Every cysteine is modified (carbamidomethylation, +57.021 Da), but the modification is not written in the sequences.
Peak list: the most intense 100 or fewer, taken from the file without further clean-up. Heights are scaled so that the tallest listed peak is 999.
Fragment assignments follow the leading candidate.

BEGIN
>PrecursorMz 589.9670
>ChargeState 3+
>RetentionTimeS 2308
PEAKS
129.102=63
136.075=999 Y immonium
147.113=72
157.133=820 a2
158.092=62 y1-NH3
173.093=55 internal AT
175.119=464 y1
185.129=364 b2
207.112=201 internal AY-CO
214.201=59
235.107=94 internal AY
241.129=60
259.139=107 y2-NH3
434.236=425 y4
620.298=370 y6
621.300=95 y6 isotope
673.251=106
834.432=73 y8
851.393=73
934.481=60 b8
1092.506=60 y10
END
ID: IAYATREETLGESATR
Probability correct: 0.90
PTMs: none
Formula: C74H122N22O28
Precursor mass error: -0.4 ppm
Cleavages seen: 6 of 15
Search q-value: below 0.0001
Precursor neutral mass: 1766.879 Da
Order taken from the database: I1-A2, Y3-R6, T9-L10, G11-E12, S13-T15

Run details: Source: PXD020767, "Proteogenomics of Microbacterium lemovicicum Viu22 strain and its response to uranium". The material is from Microbacterium sp. LEw-1055. Shotgun proteomics of the bacterium Microbacterium lemovicicum Viu22 exposed to 10 µM uranyl nitrate versus an untreated control, sampled at 30 min, 4 h and 24 h. Proteins were identified against a database derived from the strain's complete genome. Peptides were produced with trypsin as the protease. Recorded on Q Exactive HF.